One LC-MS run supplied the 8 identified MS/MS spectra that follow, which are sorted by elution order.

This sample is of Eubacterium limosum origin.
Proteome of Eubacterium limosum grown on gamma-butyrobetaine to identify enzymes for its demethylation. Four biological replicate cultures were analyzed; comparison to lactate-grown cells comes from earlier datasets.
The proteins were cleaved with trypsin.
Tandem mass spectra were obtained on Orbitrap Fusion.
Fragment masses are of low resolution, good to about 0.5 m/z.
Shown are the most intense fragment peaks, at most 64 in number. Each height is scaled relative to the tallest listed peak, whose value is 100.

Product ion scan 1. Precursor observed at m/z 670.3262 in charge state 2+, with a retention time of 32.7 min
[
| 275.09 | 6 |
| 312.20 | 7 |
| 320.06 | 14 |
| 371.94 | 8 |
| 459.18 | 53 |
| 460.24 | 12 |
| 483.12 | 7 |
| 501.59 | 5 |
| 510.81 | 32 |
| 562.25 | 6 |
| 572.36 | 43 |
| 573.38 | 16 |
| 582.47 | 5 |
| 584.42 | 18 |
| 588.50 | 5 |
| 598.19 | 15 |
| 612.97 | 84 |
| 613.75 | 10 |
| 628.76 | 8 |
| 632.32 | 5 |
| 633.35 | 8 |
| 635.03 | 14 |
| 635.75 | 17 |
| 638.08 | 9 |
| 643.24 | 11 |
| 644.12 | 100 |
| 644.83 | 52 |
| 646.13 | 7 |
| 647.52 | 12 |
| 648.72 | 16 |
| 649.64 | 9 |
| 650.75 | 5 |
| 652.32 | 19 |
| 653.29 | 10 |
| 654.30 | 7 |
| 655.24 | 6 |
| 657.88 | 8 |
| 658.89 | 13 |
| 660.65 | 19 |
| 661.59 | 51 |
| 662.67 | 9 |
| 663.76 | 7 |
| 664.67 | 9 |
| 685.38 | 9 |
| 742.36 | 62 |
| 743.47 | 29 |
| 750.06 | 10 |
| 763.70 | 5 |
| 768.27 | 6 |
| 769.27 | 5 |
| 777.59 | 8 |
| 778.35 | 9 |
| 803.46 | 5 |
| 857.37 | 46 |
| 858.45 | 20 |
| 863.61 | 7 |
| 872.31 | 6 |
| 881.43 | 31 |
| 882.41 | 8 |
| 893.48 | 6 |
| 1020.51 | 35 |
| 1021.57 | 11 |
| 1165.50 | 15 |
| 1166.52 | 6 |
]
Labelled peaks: 312.20 y2 +HR, 459.18 y3 +F, 572.36 y4 +I, 685.38 y5 +L, 742.36 y6 +G, 371.94 y6^2, 857.37 y7 +D, 1020.51 y8 +Y, 510.81 y8^2, 584.42 y9^2 +F, 612.97 y10^2 +G, 320.06 b3 +DGF, 483.12 b4 +Y, 598.19 b5 +D, 655.24 b6 +G, 768.27 b7 +L, 881.43 b8 +I, 1165.50 b10 +FH, 661.59 p-H2O^2, 460.24 y3+i, 573.38 y4+i, 743.47 y6+i, 858.45 y7+i, 882.41 b8+i, 1021.57 y8+i, 1166.52 b10+i
Candidate: DGFYDGLIFHR
Probability: 0.99
Lower-ranked matches: none

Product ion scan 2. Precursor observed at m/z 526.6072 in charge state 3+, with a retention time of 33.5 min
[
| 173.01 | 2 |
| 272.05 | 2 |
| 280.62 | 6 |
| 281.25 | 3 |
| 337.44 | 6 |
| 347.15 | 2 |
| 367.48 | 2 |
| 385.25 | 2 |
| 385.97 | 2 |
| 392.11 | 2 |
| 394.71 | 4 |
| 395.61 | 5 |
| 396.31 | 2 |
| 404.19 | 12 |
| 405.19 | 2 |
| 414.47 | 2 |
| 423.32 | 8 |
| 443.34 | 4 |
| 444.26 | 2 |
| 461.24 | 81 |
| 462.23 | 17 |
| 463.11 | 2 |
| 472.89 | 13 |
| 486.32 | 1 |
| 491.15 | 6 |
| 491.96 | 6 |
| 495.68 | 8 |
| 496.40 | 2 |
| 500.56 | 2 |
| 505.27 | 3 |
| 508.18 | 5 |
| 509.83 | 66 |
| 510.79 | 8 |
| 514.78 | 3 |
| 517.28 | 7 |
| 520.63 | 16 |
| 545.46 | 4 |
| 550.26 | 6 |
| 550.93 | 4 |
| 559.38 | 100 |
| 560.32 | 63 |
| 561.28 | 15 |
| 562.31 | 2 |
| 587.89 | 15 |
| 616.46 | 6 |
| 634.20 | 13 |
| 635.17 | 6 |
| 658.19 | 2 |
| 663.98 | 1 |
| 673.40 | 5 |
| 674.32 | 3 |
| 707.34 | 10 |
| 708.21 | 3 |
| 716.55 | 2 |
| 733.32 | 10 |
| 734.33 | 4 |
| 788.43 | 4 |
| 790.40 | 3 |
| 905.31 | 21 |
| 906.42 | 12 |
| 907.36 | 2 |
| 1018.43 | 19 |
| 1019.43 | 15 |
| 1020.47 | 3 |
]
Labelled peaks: 347.15 y3 +TVK, 404.19 y4 +G, 461.24 y5 +G, 560.32 y6 +V, 280.62 y6^2, 673.40 y7 +I, 788.43 y8 +D, 394.71 y8^2, 423.32 y9^2 +G, 472.89 y10^2 +V, 392.11 b3 +FDE, 505.27 b4 +L, 634.20 b5 +E, 733.32 b6 +V, 790.40 b7 +G, 395.61 b7^2, 905.31 b8 +D, 1018.43 b9 +I, 509.83 b9^2, 559.38 b10^2 +V, 587.89 b11^2 +G, 550.26 b10-H2O^2, 520.63 p-H2O^3, 405.19 y4+i, 462.23 y5+i, 561.28 y6+i, 635.17 b5+i, 674.32 y7+i, 734.33 b6+i, 906.42 b8+i, 1019.43 b9+i
Candidate: FDELEVGDIVGGTVK
Probability: 0.99
Lower-ranked matches: none

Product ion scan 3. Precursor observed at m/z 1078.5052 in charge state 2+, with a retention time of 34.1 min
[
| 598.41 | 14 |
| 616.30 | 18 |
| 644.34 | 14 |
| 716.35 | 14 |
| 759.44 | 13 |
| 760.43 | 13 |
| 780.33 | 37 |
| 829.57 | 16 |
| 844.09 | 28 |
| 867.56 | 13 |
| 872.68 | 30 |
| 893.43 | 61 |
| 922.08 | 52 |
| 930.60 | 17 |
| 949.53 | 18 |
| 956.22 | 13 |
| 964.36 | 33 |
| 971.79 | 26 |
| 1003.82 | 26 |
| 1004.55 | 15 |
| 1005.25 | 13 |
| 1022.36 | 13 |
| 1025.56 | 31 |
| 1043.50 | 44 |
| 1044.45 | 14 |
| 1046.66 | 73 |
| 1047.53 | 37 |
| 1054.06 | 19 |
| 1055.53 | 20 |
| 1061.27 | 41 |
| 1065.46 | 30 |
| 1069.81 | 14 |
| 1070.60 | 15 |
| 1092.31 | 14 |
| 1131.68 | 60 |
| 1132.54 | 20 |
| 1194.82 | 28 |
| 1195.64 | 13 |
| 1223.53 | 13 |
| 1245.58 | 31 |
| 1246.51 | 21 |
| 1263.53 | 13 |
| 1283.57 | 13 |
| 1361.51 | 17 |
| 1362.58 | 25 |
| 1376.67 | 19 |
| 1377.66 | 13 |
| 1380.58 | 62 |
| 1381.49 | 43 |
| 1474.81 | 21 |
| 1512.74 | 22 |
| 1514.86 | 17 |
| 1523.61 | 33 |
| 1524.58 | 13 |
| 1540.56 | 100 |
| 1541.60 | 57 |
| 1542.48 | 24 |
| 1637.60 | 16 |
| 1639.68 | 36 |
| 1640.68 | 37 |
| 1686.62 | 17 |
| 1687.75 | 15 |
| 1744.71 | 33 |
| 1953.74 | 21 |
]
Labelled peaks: 780.33 y7, 893.43 y8 +L, 964.36 y9 +A, 1065.46 y10 +T, 1380.58 y13 +GEE, 1540.56 y14 +C(+57.02), 1639.68 y15 +V, 616.30 b7, 1263.53 b13, 1376.67 b14 +L, 1523.61 b15 +M(+15.99), 1637.60 b16 +N, 1362.58 y13-H2O, 1245.58 b13-H2O, 1246.51 b13-H2O+i, 1377.66 b14+i, 1381.49 y13+i, 1524.58 b15+i, 1541.60 y14+i, 1640.68 y15+i
Candidate: LGAGAFVC(+57.02)GEETALM(+15.99)NSVEGK
Probability: 0.99
Lower-ranked matches: none

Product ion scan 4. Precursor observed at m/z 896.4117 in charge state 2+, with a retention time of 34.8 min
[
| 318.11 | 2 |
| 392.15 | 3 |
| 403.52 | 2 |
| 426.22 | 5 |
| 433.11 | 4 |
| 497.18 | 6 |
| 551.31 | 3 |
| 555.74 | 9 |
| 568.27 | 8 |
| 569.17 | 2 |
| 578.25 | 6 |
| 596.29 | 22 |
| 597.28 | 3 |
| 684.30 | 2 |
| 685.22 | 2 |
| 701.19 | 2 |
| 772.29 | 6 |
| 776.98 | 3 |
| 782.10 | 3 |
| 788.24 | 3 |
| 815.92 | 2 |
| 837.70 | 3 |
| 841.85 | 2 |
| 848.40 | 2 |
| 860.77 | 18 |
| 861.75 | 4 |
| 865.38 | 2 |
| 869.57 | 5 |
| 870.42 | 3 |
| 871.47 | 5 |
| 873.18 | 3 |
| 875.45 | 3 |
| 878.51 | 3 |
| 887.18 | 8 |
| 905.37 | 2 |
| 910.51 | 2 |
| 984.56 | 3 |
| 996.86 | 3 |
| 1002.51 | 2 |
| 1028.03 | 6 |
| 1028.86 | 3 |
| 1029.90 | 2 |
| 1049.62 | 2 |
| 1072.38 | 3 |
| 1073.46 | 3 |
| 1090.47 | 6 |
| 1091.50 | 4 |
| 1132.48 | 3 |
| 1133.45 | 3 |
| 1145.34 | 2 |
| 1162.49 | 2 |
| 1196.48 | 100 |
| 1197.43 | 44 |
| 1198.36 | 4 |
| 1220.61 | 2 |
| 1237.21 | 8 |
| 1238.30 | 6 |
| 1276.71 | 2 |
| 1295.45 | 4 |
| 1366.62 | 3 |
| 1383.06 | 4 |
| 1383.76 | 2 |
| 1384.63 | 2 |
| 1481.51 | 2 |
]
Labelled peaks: 701.19 y5, 772.29 y6 +A, 871.47 y7 +V, 984.56 y8 +I, 1196.48 y10 +PD, 1366.62 y12 +AV, 426.22 b3 +FYD, 497.18 b4 +A, 596.29 b5 +V, 1091.50 b10, 1220.61 b11 +E, 1383.76 b12 +Y, 392.15 y3-NH3, 578.25 b5-H2O, 1002.51 b9-H2O, 568.27 a5, 597.28 b5+i, 1197.43 y10+i, 1384.63 b12+i
Candidate: FYDAVPDIVAEYM(+15.99)DK
Probability: 0.99
Lower-ranked matches: none

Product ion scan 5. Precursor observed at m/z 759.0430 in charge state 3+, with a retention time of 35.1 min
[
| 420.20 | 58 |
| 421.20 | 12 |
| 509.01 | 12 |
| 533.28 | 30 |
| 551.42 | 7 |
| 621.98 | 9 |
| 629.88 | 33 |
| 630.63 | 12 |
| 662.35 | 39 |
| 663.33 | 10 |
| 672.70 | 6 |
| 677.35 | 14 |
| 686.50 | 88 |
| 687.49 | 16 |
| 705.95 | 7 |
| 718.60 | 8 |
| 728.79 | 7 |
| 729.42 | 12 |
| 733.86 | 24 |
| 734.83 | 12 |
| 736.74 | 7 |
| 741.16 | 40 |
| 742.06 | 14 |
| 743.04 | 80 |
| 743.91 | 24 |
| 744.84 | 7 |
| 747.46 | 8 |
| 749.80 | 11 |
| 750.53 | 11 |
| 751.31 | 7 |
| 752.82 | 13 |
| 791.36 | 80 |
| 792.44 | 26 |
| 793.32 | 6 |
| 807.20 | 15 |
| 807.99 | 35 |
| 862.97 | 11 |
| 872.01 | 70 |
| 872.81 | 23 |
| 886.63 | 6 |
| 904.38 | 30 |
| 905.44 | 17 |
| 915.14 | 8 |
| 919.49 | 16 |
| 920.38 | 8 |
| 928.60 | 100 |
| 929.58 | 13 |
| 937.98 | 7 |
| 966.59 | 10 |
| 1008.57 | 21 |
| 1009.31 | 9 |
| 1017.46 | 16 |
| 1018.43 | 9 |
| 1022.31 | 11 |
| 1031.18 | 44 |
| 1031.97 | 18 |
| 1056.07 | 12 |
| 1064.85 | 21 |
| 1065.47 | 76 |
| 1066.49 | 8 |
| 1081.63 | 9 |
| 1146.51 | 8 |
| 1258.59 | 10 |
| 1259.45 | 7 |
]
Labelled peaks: 420.20 y3 +C(+57.02)LK, 533.28 y4 +L, 662.35 y5 +E, 791.36 y6 +E, 904.38 y7 +L, 1017.46 y8 +L, 1146.51 y9 +E, 937.98 y16^2, 966.59 y17^2 +G, 1031.18 y18^2 +E, 1081.63 y19^2 +T, 729.42 b7, 1258.59 b12, 629.88 b12^2, 686.50 b13^2 +L, 743.04 b14^2 +L, 872.01 b16^2 +EE, 928.60 b17^2 +L, 1008.57 b18^2 +C(+57.02), 1065.47 b19^2 +L, 677.35 b13-H2O^2, 733.86 b14-H2O^2, 862.97 b16-H2O^2, 919.49 b17-H2O^2, 1056.07 b19-H2O^2, 421.20 y3+i, 663.33 y5+i, 792.44 y6+i, 905.44 y7+i, 1018.43 y8+i, 1259.45 b12+i
Candidate: ITEGDGRDGDIELLEELC(+57.02)LK
Probability: 0.99
Lower-ranked matches: none

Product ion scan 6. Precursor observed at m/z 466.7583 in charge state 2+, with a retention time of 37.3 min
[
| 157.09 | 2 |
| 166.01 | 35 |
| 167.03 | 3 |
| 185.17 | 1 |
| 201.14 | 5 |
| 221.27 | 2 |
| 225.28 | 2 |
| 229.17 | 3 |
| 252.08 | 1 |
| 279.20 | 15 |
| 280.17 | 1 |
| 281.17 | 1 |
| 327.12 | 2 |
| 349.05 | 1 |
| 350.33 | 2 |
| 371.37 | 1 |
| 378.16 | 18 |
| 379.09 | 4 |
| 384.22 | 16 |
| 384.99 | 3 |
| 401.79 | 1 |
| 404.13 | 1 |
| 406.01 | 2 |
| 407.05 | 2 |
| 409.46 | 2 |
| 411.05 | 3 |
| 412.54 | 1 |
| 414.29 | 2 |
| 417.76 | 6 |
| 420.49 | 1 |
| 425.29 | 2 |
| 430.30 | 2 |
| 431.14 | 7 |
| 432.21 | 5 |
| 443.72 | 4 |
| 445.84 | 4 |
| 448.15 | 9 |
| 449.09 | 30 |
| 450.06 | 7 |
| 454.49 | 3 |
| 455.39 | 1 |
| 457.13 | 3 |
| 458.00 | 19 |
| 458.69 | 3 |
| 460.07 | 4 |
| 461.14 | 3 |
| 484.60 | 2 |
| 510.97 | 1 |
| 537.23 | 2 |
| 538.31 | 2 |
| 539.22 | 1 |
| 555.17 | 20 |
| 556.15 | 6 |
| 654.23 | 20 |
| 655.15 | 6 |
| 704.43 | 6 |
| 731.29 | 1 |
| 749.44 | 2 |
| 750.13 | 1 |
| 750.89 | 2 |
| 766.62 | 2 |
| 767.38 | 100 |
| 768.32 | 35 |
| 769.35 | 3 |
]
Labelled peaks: 166.01 y1 +F, 279.20 y2 +I, 378.16 y3 +V, 704.43 y6 +PTQ, 229.17 b2 +DL, 555.17 b5 +PTQ, 654.23 b6 +V, 767.38 b7 +I, 537.23 b5-H2O, 749.44 b7-H2O, 201.14 a2, 458.00 p-H2O^2, 379.09 y3+i, 556.15 b5+i, 655.15 b6+i, 768.32 b7+i
Candidate: DLPTQVIF
Probability: 0.99
Lower-ranked matches: none

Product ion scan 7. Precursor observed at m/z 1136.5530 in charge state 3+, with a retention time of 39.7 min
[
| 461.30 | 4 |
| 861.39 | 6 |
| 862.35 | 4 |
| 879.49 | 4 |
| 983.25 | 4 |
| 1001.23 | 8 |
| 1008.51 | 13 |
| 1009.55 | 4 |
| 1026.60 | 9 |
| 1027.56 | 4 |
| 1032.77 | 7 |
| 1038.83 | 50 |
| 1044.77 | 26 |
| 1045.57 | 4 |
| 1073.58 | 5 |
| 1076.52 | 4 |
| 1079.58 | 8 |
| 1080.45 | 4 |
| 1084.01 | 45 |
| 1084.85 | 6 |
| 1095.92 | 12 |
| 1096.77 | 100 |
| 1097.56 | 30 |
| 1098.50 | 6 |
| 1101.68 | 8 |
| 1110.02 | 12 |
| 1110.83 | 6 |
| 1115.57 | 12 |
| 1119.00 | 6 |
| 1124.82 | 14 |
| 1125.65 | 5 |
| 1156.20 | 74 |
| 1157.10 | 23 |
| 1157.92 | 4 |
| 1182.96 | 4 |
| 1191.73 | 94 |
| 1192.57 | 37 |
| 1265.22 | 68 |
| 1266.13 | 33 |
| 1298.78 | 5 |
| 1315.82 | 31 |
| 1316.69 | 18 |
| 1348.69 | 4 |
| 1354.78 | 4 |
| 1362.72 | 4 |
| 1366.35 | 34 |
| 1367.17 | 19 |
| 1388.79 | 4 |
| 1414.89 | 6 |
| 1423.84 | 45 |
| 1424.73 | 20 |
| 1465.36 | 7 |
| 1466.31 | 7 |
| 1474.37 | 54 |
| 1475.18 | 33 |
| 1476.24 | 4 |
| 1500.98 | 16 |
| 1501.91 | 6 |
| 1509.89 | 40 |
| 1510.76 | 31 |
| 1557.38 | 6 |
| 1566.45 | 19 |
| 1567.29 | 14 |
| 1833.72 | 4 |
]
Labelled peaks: 1156.20 y20^2, 1191.73 y21^2 +A, 1265.22 y22^2 +F, 1315.82 y23^2 +T, 1366.35 y24^2 +T, 1423.84 y25^2 +D, 1474.37 y26^2 +T, 983.25 y26^3, 1509.89 y27^2 +A, 1566.45 y28^2 +I, 1044.77 y28^3, 461.30 b4, 879.49 b8, 1026.60 b9 +F, 1124.82 b20^2, 1414.89 y25-H2O^2, 1465.36 y26-H2O^2, 1500.98 y27-H2O^2, 1557.38 y28-H2O^2, 861.39 b8-H2O, 1008.51 b9-H2O, 1079.58 b10-H2O, 1001.23 y27-H2O^3 or y27-NH3^3, 862.35 b8-H2O+i, 1009.55 b9-H2O+i, 1027.56 b9+i, 1080.45 b10-H2O+i
Candidate: YIIATDTTFAPFEFEDESGNRVGIDMDLLK
Probability: 0.90
Lower-ranked matches: none

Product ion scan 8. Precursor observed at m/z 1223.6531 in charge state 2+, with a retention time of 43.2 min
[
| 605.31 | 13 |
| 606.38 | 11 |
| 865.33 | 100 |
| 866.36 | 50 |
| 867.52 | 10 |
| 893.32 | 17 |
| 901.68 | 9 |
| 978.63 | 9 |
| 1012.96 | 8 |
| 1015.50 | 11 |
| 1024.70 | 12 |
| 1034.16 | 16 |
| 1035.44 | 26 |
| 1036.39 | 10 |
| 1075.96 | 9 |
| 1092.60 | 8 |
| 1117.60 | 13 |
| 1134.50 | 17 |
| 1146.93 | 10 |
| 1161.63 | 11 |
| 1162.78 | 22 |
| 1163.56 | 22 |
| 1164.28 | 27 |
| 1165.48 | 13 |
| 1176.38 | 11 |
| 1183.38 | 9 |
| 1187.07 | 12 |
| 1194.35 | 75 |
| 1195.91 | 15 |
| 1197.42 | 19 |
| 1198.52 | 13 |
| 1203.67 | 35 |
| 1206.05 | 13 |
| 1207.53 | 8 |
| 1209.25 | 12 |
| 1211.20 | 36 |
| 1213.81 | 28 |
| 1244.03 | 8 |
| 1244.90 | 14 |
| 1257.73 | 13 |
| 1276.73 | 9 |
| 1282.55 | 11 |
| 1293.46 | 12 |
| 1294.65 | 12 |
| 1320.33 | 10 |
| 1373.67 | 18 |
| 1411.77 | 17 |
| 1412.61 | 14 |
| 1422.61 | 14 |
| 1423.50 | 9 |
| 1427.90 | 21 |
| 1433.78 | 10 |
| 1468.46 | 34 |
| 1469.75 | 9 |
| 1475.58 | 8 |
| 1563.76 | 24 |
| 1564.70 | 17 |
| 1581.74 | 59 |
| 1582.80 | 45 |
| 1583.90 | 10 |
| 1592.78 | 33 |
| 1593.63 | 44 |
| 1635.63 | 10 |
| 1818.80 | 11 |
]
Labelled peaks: 605.31 y5, 865.33 y7 +PY, 978.63 y8 +L, 1035.44 y9 +G, 1164.28 y10 +E, 1293.46 y11 +E, 1422.61 y12 +E, 1592.78 y14 +GI, 1818.80 y16 +LL, 1024.70 b10, 1282.55 b12 +EE, 1411.77 b13 +E, 1468.46 b14 +G, 1581.74 b15 +L, 893.32 b9-H2O, 1563.76 b15-H2O, 866.36 y7+i, 1036.39 y9+i, 1294.65 y11+i, 1412.61 b13+i, 1423.50 y12+i, 1564.70 b15-H2O+i, 1582.80 b15+i
Candidate: SIVTQVLLGIEEEGLPYSLEEK
Probability: 0.90
Lower-ranked matches: none